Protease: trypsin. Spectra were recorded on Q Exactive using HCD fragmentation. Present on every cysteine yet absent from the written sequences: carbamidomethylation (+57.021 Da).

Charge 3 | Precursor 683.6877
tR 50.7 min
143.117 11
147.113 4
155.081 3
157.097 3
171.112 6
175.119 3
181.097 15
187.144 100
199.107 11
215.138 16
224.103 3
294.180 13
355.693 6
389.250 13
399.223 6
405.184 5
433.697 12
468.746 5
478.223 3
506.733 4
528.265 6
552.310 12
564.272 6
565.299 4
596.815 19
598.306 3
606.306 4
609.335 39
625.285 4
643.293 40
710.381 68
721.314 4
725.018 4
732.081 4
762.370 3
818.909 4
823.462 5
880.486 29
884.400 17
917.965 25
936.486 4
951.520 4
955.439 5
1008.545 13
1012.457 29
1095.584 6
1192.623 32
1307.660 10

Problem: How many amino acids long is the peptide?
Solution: Its length is 19 residues.

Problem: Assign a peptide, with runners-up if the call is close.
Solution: TLPTLSEDPSGAGITGYK(+114.04)K
Posterior probability: 0.99

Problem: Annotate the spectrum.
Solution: 143.117 is internal-GI-CO | 147.113 is y1 | 171.112 is internal-GI | 181.097 is internal-PT-H2O | 187.144 is a2 | 199.107 is internal-PT | 215.138 is b2 | 294.180 is b3-H2O | 355.693 is y5++ | 389.250 is y2 | 399.223 is internal-PTLS | 528.265 is internal-PTLSE | 552.310 is y3 | 564.272 is internal-TGYK(+114.04) | 596.815 is y11++ | 609.335 is y4 | 643.293 is internal-PTLSED | 710.381 is y5 | 762.370 is y14++ | 818.909 is y15++ | 823.462 is y6 | 880.486 is y7 | 917.965 is y17++ | 951.520 is y8 | 1008.545 is y9 | 1095.584 is y10 | 1192.623 is y11 | 1307.660 is y12

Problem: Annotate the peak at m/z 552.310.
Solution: The peak at m/z 552.310 is y3: the last 3 residues (YKK), charge 1+.

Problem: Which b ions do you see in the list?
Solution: b2.